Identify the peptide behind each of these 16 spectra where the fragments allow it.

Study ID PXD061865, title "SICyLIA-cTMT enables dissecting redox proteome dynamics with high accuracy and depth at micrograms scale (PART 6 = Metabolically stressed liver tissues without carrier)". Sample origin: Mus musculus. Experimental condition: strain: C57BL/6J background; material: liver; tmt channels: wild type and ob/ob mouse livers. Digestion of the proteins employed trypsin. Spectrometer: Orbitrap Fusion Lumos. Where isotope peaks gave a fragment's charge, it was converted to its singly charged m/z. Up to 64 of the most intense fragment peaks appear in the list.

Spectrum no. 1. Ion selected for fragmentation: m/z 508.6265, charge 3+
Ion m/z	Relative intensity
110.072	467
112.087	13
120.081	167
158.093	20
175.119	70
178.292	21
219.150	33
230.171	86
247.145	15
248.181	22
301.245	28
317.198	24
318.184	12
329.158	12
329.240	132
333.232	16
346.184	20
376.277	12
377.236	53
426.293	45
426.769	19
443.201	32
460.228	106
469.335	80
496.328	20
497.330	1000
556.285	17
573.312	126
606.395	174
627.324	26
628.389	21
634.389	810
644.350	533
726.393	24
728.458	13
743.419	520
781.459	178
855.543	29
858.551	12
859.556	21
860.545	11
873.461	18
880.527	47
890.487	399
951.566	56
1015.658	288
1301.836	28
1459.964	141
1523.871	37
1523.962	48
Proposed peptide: [TMT6plex]-VPAHFVALNGNR
P(correct): 0.99
Fragment matches: 497.330 b(3)+; 634.389 b(4)+; 644.350 y(6)+; 743.419 y(7)+; 110.072 imm H; 890.487 y(8)+; 781.459 b(5)+; 606.395 a(4)+; 120.081 imm F; 329.240 b(1)+; 573.312 y(5)+; 460.228 y(4)+; 230.171 intact tag; 469.335 a(3)+; 175.119 y(1)+; 951.566 b(7)+; 880.527 b(6)+; 426.293 b(2)+; 1523.871 precursor+; 219.150 internal FV-CO; 443.201 y(4)-NH3+; 301.245 a(1)+; 627.324 y(6)-NH3+; 726.393 y(7)-NH3+; 346.184 y(3)+; 158.093 y(1)-NH3+; 873.461 y(8)-NH3+; 556.285 y(5)-NH3+; 247.145 internal FV; 112.087 imm R-NH3; 318.184 internal FVA; 329.158 y(3)-NH3+

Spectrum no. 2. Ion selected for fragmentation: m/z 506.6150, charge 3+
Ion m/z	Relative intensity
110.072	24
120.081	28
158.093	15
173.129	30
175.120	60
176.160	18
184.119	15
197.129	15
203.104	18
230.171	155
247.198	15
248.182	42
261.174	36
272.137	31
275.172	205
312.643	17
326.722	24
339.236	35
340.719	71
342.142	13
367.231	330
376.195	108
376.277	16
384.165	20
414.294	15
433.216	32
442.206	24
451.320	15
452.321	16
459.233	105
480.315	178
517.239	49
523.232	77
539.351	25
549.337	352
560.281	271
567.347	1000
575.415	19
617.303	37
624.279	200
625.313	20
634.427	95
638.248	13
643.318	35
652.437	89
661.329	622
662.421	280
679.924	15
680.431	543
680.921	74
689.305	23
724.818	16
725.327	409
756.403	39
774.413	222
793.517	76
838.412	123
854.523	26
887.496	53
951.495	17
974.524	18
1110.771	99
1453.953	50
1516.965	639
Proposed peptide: [TMT6plex]-HLSLLTTM[Oxidation]SNR
P(correct): 0.99
Fragment matches: 567.347 b(3)+; 661.329 y(6)-CH4SO+; 680.431 b(4)+; 725.327 y(6)+; 549.337 b(3)-H2O+; 367.231 b(1)+; 662.421 b(4)-H2O+; 560.281 y(5)-CH4SO+; 774.413 y(7)-CH4SO+; 275.172 b(3)-H2O++; 624.279 y(5)+; 480.315 b(2)+; 230.171 intact tag; 838.412 y(7)+; 376.195 y(3)+; 459.233 y(4)-CH4SO+; 652.437 a(4)+; 523.232 y(4)+; 793.517 b(5)+; 340.719 b(4)++; 175.120 y(1)+; 887.496 y(8)-CH4SO+; 339.236 a(1)+; 272.137 y(2)-NH3+; 539.351 a(3)+; 110.072 imm H; 974.524 y(9)-CH4SO+; 203.104 internal TT; 312.643 y(5)++; 951.495 y(8)+; 452.321 a(2)+; 184.119 b(1)++; 158.093 y(1)-NH3+

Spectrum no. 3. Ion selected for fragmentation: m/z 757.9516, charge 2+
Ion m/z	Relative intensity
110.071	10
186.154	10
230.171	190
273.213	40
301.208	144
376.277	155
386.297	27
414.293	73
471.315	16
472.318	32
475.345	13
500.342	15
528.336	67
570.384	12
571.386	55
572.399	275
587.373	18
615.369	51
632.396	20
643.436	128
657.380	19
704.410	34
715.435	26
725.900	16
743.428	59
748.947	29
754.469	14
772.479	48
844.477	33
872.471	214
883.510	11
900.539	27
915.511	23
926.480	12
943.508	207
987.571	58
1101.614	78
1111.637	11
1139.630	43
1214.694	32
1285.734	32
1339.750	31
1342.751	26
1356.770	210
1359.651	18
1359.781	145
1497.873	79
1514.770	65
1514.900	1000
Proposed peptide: [TMT6plex]-AINSQEAPVK[TMT6plex]
P(correct): 0.99
Fragment matches: 1514.900 precursor+; 572.399 y(3)+; 872.471 b(6)+; 943.508 b(7)+; 230.171 intact tag; 376.277 y(1)+; 301.208 b(1)+; 643.436 y(4)+; 1101.614 y(8)+; 414.293 b(2)+; 528.336 b(3)+; 743.428 b(5)+; 987.571 y(7)+; 615.369 b(4)+; 772.479 y(5)+; 1139.630 b(9)+; 273.213 a(1)+; 844.477 a(6)+; 1214.694 y(9)+; 748.947 precursor-H2O++; 900.539 y(6)+; 386.297 a(2)+; 715.435 a(5)+; 915.511 a(7)+; 587.373 a(4)+; 500.342 a(3)+; 754.469 y(5)-H2O+; 475.345 y(2)+; 926.480 b(7)-NH3+; 1111.637 a(9)+; 883.510 y(6)-NH3+

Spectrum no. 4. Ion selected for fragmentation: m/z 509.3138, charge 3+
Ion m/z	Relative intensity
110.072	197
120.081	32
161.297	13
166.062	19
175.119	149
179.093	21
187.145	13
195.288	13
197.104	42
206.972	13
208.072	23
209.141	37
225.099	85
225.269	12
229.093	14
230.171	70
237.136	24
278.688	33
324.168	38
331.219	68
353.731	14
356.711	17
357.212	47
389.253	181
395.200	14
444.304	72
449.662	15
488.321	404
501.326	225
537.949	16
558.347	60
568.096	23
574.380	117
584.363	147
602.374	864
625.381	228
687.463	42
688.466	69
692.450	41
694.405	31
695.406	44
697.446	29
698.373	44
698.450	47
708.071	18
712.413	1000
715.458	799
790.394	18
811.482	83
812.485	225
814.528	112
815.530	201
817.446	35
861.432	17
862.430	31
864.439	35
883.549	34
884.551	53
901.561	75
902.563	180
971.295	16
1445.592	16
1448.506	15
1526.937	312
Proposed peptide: [TMT6plex]-TLGTLVSHVTLR
P(correct): 0.99
Fragment matches: 712.413 y(6)+; 602.374 b(4)+; 715.458 b(5)+; 488.321 y(4)+; 625.381 y(5)+; 501.326 b(3)+; 110.072 imm H; 389.253 y(3)+; 175.119 y(1)+; 584.363 b(4)-H2O+; 574.380 a(4)+; 814.528 b(6)+; 225.099 internal SH; 811.482 y(7)+; 901.561 b(7)+; 444.304 b(2)+; 230.171 intact tag; 331.219 b(1)+; 687.463 a(5)+; 197.104 internal SH-CO; 324.168 internal VSH; 209.141 internal HV-CO; 883.549 b(7)-H2O+; 694.405 y(6)-H2O+; 697.446 b(5)-H2O+; 237.136 internal HV; 356.711 y(6)++

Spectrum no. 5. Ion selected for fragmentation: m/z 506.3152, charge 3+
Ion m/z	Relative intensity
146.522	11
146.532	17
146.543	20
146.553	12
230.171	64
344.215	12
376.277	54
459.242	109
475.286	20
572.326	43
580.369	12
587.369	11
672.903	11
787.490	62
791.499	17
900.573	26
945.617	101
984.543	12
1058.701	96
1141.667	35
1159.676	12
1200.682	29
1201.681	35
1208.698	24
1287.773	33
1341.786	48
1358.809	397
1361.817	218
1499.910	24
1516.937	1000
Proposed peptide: [TMT6plex]-NDIPK[TMT6plex]DK[TMT6plex]
P(correct): 0.98
Fragment matches: 1516.937 precursor+; 459.242 b(2)+; 945.617 y(4)+; 1058.701 y(5)+; 230.171 intact tag; 376.277 y(1)+; 572.326 b(3)+; 1141.667 b(6)+; 344.215 b(1)+; 587.369 y(6)++

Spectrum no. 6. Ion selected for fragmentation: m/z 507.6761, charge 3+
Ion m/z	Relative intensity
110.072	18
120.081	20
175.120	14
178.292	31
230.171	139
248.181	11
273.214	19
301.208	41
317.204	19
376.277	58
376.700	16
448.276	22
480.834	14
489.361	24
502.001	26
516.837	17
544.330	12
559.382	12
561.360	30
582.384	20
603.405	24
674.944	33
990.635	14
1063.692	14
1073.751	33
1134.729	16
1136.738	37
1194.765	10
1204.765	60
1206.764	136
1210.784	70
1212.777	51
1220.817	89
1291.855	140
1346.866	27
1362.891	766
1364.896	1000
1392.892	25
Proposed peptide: [TMT6plex]-AFLK[TMT6plex]NLK[TMT6plex]
P(correct): 0.45
Runners-up: [TMT6plex]-AFIK[TMT6plex]NIK[TMT6plex] (0.45)
These differ only by I and L, which have the same mass.
Fragment matches (top candidate): 230.171 intact tag; 1220.817 y(6)+; 376.277 y(1)+; 301.208 b(1)+; 1073.751 y(5)+; 561.360 b(3)+; 502.001 precursor-NH3+++; 489.361 y(2)+; 603.405 y(3)+; 448.276 b(2)+; 120.081 imm F; 273.214 a(1)+; 516.837 b(5)++; 480.834 y(4)++

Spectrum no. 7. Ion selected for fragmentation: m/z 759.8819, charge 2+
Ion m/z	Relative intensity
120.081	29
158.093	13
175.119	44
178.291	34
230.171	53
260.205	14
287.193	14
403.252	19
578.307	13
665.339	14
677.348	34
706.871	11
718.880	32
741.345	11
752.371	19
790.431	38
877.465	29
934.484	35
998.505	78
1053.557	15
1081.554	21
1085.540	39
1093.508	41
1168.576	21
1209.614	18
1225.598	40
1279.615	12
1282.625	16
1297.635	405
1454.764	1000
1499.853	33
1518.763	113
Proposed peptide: [TMT6plex]-GM[Oxidation]SGYLSGFQAR
P(correct): 0.90
Fragment matches: 1518.763 precursor+; 998.505 y(9)+; 230.171 intact tag; 175.119 y(1)+; 1085.540 y(10)+; 790.431 b(6)-CH4SO+; 934.484 b(8)-CH4SO+; 677.348 b(5)-CH4SO+; 120.081 imm F; 877.465 b(7)-CH4SO+; 1081.554 b(9)-CH4SO+; 1168.576 y(11)-CH4SO+; 1209.614 b(10)-CH4SO+; 665.339 y(6)+; 287.193 b(1)+; 578.307 y(5)+; 158.093 y(1)-NH3+; 741.345 b(5)+

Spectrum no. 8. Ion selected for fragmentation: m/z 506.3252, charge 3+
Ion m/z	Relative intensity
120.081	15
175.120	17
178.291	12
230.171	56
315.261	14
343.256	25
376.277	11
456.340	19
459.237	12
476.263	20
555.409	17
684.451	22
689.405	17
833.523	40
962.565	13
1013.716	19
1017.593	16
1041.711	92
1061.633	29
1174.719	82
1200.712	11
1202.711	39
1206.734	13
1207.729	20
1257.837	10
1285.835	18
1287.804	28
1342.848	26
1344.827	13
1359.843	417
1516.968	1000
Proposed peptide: [TMT6plex]-IIVEK[TMT6plex]PFGR
P(correct): 0.99
Fragment matches: 1516.968 precursor+; 1041.711 b(5)+; 1174.719 y(8)+; 230.171 intact tag; 833.523 y(5)+; 1061.633 y(7)+; 1342.848 b(8)+; 343.256 b(1)+; 684.451 b(4)+; 476.263 y(4)+; 456.340 b(2)+; 1013.716 a(5)+; 1285.835 b(7)+; 555.409 b(3)+; 175.120 y(1)+; 120.081 imm F; 315.261 a(1)+; 962.565 y(6)+; 459.237 y(4)-NH3+; 1257.837 a(7)+

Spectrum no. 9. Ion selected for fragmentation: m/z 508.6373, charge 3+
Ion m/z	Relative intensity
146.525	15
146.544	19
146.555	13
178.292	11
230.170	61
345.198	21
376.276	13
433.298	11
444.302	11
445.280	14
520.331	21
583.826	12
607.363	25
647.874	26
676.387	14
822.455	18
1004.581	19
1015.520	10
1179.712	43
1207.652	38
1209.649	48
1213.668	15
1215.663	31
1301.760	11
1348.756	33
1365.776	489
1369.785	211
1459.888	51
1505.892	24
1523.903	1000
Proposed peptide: [TMT6plex]-DK[TMT6plex]SQSSGK[TMT6plex]
P(correct): 0.90
Fragment matches: 1523.903 precursor+; 230.170 intact tag; 1179.712 y(7)+; 607.363 y(4)+; 520.331 y(3)+; 345.198 b(1)+; 1004.581 b(5)+; 822.455 y(6)+; 376.276 y(1)+; 433.298 y(2)+

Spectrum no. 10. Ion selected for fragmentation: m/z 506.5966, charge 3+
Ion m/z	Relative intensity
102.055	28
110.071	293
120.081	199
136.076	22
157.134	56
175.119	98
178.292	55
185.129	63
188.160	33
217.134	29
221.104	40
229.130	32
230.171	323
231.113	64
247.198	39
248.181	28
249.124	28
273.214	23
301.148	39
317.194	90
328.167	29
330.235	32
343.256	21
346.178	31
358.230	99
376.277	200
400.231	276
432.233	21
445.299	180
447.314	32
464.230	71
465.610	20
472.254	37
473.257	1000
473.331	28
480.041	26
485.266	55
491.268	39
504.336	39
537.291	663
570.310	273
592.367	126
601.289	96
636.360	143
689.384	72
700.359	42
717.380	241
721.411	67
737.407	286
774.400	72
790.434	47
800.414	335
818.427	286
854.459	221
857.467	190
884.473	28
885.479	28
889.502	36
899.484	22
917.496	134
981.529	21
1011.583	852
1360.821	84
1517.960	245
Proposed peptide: [TMT6plex]-QDPFTVHM[Oxidation]AAR
P(correct): 0.99
Fragment matches: 473.257 b(2)+; 537.291 y(5)-CH4SO+; 800.414 b(5)-H2O+; 230.171 intact tag; 110.071 imm H; 818.427 b(5)+; 737.407 y(7)-CH4SO+; 400.231 y(4)-CH4SO+; 570.310 b(3)+; 717.380 b(4)+; 120.081 imm F; 636.360 y(6)-CH4SO+; 917.496 b(6)+; 358.230 b(1)+; 175.119 y(1)+; 601.289 y(5)+; 317.194 y(3)+; 689.384 a(4)+; 464.230 y(4)+; 231.113 internal FT-H2O; 485.266 precursor-CH4SO+++; 790.434 a(5)+; 700.359 y(6)+; 301.148 y(5)++; 889.502 a(6)+; 229.130 y(2)-NH3+; 330.235 a(1)+; 346.178 internal PFT; 328.167 internal PFT-H2O; 249.124 internal FT; 885.479 y(8)-CH4SO+ isotope; 884.473 y(8)-CH4SO+; 899.484 b(6)-H2O+; 981.529 y(9)-CH4SO+

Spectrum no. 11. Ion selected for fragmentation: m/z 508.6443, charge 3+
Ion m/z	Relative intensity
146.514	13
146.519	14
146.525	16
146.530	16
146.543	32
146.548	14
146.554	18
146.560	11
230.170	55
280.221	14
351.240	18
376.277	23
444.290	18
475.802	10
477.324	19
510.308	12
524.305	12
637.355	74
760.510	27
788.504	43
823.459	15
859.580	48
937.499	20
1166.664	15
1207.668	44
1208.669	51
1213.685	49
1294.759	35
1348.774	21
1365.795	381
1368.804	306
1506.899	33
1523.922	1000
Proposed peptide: [TMT6plex]-K[TMT6plex]NSVC[Carbamidomethyl]TK[TMT6plex]
P(correct): 0.90
Fragment matches: 1523.922 precursor+; 637.355 y(3)+; 230.170 intact tag; 788.504 b(3)+; 760.510 a(3)+; 376.277 y(1)+; 937.499 y(6)+; 477.324 y(2)+; 351.240 b(2)++; 444.290 b(4)++; 823.459 y(5)+; 524.305 b(5)++

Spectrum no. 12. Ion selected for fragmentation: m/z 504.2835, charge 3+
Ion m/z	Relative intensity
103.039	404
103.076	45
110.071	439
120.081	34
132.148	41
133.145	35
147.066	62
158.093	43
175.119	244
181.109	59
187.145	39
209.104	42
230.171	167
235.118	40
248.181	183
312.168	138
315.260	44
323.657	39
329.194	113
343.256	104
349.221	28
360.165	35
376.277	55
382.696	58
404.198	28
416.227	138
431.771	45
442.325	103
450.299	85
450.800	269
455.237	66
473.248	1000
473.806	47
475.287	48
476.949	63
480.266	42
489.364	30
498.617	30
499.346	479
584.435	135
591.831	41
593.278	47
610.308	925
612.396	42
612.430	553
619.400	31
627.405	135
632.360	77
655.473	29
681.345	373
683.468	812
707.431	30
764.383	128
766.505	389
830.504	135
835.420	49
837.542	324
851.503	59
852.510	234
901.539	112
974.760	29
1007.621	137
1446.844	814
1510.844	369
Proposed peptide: [TMT6plex]-LVGLAM[Oxidation]AHGSPGR
P(correct): 0.99
Fragment matches: 473.248 y(5)+; 610.308 y(6)+; 683.468 b(5)+; 612.430 b(4)+; 499.346 b(3)+; 110.071 imm H; 766.505 b(6)-CH4SO+; 681.345 y(7)+; 1510.844 precursor+; 837.542 b(7)-CH4SO+; 175.119 y(1)+; 230.171 intact tag; 416.227 y(4)+; 312.168 y(3)-NH3+; 584.435 a(4)+; 830.504 b(6)+; 764.383 y(8)-CH4SO+; 329.194 y(3)+; 901.539 b(7)+; 343.256 b(1)+; 442.325 b(2)+; 455.237 y(5)-H2O+; 181.109 internal AH-CO; 835.420 y(9)-CH4SO+; 593.278 y(6)-NH3+; 315.260 a(1)+; 158.093 y(1)-NH3+; 209.104 internal AH; 591.831 b(10)++; 655.473 a(5)+

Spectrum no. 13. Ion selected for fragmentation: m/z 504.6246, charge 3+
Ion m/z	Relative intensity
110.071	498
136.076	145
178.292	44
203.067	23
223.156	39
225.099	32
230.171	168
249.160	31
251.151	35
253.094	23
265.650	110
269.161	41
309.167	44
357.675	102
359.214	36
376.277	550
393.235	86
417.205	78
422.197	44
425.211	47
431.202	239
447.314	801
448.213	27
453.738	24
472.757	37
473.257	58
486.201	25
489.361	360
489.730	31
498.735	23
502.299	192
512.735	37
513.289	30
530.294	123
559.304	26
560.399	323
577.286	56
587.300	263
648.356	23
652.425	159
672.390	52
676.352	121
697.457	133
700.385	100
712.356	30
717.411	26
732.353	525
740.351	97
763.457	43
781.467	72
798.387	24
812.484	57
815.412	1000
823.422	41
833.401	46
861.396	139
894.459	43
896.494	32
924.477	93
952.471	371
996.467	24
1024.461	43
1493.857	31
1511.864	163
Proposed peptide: [TMT6plex]-ENNIDHIAK[TMT6plex]
P(correct): 0.99
Fragment matches: 815.412 b(5)+; 447.314 y(2)+; 376.277 y(1)+; 110.071 imm H; 952.471 b(6)+; 560.399 y(3)+; 587.300 b(3)+; 230.171 intact tag; 1511.864 precursor+; 697.457 y(4)+; 700.385 b(4)+; 924.477 a(6)+; 473.257 b(2)+; 812.484 y(5)+; 672.390 a(4)+; 223.156 internal HI-CO; 359.214 b(1)+; 251.151 internal HI; 225.099 internal DH-CO; 559.304 a(3)+; 798.387 b(5)-NH3+; 253.094 internal DH

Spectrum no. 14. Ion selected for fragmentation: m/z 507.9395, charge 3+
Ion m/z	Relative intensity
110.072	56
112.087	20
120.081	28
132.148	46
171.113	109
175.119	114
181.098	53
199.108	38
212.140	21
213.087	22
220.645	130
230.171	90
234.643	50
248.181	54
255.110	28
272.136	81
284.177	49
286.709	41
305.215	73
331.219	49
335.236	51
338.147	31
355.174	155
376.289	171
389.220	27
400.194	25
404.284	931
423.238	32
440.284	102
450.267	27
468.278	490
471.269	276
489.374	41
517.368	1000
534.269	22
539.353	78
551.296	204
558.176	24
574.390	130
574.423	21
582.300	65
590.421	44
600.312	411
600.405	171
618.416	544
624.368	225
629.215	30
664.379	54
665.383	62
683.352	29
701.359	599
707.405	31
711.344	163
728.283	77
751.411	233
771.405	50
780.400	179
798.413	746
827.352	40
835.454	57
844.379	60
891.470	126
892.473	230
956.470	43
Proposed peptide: [TMT6plex]-THVGM[Oxidation]SIQTFR
P(correct): 0.99
Fragment matches: 468.278 b(2)+; 751.411 y(6)+; 624.368 b(4)+; 551.296 y(4)+; 891.470 y(8)-CH4SO+; 175.119 y(1)+; 440.284 a(2)+; 230.171 intact tag; 539.353 a(3)+; 110.072 imm H; 664.379 y(5)+; 234.643 b(2)++; 771.405 b(5)+; 284.177 b(3)++; 331.219 b(1)+; 423.238 y(3)+; 707.405 b(5)-CH4SO+; 120.081 imm F; 450.267 b(2)-H2O+; 534.269 y(4)-NH3+; 112.087 imm R-NH3

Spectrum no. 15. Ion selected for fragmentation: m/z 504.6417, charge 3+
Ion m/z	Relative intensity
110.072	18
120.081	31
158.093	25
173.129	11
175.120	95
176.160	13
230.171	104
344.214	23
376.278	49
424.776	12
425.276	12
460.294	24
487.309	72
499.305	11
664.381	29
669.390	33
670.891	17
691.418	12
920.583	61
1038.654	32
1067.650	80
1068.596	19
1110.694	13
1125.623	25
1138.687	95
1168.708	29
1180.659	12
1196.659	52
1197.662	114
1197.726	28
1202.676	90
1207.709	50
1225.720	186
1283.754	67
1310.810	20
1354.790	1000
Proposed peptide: [TMT6plex]-NFK[TMT6plex]AFASLR
P(correct): 0.90
Fragment matches: 230.171 intact tag; 175.120 y(1)+; 120.081 imm F; 664.381 y(6)+; 1168.708 y(8)+; 158.093 y(1)-NH3+; 460.294 b(4)++; 344.214 b(1)+; 425.276 b(3)++ isotope; 424.776 b(3)++

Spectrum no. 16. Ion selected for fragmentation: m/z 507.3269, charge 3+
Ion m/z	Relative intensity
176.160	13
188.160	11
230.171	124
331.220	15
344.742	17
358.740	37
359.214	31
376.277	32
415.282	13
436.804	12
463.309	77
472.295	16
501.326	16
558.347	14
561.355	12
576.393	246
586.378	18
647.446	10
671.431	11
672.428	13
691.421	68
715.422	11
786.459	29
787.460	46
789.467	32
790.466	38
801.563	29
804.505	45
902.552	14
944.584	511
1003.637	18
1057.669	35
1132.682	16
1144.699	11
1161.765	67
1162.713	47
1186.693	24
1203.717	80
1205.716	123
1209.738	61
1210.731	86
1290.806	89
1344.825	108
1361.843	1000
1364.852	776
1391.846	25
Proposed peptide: [TMT6plex]-EK[TMT6plex]IDISK[TMT6plex]
P(correct): 0.90
Runners-up: [TMT6plex]-K[TMT6plex]EIDLSK[TMT6plex] (0.05)
More than one sequence is compatible with the scan.
Fragment matches (top candidate): 944.584 b(4)+; 576.393 y(3)+; 230.171 intact tag; 463.309 y(2)+; 691.421 y(4)+; 1161.765 y(6)+; 804.505 y(5)+; 358.740 b(2)++; 1057.669 b(5)+; 376.277 y(1)+; 359.214 b(1)+; 801.563 a(3)+; 586.378 internal K[TMT6plex]ID; 501.326 precursor-H2O+++; 331.220 a(1)+; 415.282 b(3)++; 1144.699 b(6)+